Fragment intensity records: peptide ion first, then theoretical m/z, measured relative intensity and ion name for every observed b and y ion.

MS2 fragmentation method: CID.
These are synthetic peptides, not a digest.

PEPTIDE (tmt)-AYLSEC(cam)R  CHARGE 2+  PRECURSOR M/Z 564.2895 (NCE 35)
> mz[175.119]=50 y_1
> mz[276.116]=10 y_4++
> mz[301.207]=150 b_1
> mz[335.150]=919 y_2
> mz[464.192]=210 y_3
> mz[551.224]=40 y_4
> mz[577.355]=240 b_3
> mz[664.308]=320 y_5
> mz[793.429]=999 b_5
> mz[827.372]=190 y_6
> mz[953.460]=110 b_6

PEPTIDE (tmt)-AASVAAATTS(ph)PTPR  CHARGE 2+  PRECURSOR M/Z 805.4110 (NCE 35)
> mz[272.172]=260 y_2
> mz[301.207]=80 b_1
> mz[372.244]=90 b_2
> mz[373.219]=30 y_3
> mz[459.276]=170 b_3
> mz[470.272]=999 y_4
> mz[491.224]=30 y_9++
> mz[526.742]=80 y_10++
> mz[558.345]=360 b_4
> mz[576.276]=90 y_11++
> mz[619.792]=140 y_12++
> mz[629.382]=370 b_5
> mz[637.271]=80 y_5
> mz[655.311]=60 y_13++
> mz[700.419]=380 b_6
> mz[738.318]=340 y_6
> mz[771.456]=410 b_7
> mz[839.366]=80 y_7
> mz[872.504]=300 b_8
> mz[910.403]=140 y_8
> mz[973.552]=60 b_9
> mz[981.440]=120 y_9
> mz[1052.477]=120 y_10
> mz[1140.550]=80 b_10
> mz[1151.546]=40 y_11
> mz[1237.603]=10 b_11
> mz[1238.578]=70 y_12
> mz[1309.615]=30 y_13
> mz[1338.650]=80 b_12
> mz[1435.703]=90 b_13

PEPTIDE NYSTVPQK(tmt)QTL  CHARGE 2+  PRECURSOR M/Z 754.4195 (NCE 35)
> mz[278.114]=40 b_2
> mz[365.146]=20 b_3
> mz[466.193]=10 b_4
> mz[472.292]=70 y_6++
> mz[521.827]=20 y_7++
> mz[565.262]=130 b_5
> mz[615.866]=90 y_9++
> mz[638.348]=50 b_9++
> mz[688.872]=170 b_10++
> mz[697.398]=40 y_10++
> mz[718.466]=30 y_4
> mz[846.525]=10 y_5
> mz[943.577]=999 y_6
> mz[1042.646]=60 y_7
> mz[1143.693]=30 y_8
> mz[1147.631]=20 b_8
> mz[1230.725]=20 y_9

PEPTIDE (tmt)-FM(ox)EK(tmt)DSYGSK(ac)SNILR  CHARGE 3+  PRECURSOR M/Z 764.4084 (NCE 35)
> mz[288.203]=32 y_2
> mz[301.685]=21 y_5++
> mz[377.239]=138 b_1
> mz[401.287]=21 y_3
> mz[505.791]=64 b_4++
> mz[515.330]=96 y_4
> mz[524.274]=21 b_2
> mz[540.296]=21 y_9++
> mz[563.304]=531 b_5++
> mz[602.362]=117 y_5
> mz[606.820]=96 b_6++
> mz[653.317]=85 b_3
> mz[688.352]=181 b_7++
> mz[716.863]=64 b_8++
> mz[772.468]=64 y_6
> mz[819.954]=478 y_12++
> mz[845.432]=53 b_10++
> mz[859.500]=96 y_7
> mz[884.476]=159 y_13++
> mz[888.948]=96 b_11++
> mz[916.521]=298 y_8
> mz[945.969]=159 b_12++
> mz[957.993]=117 y_14++
> mz[1002.511]=308 b_13++
> mz[1010.575]=11 b_4
> mz[1059.053]=489 b_14++
> mz[1079.584]=138 y_9
> mz[1125.601]=32 b_5
> mz[1166.616]=999 y_10
> mz[1281.643]=53 y_11
> mz[1375.697]=11 b_7

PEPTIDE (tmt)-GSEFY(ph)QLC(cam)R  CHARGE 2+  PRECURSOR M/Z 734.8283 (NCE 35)
> mz[287.192]=240 b_1
> mz[288.650]=20 y_4++
> mz[335.150]=480 y_2
> mz[374.224]=290 b_2
> mz[410.165]=10 y_5++
> mz[448.234]=220 y_3
> mz[483.699]=10 y_6++
> mz[503.266]=999 b_3
> mz[548.220]=30 y_7++
> mz[576.292]=110 y_4
> mz[591.736]=20 y_8++
> mz[650.335]=589 b_4
> mz[819.322]=190 y_5
> mz[893.364]=390 b_5
> mz[966.390]=769 y_6
> mz[1021.423]=639 b_6
> mz[1095.433]=80 y_7
> mz[1134.507]=779 b_7
> mz[1182.465]=260 y_8
> mz[1294.538]=629 b_8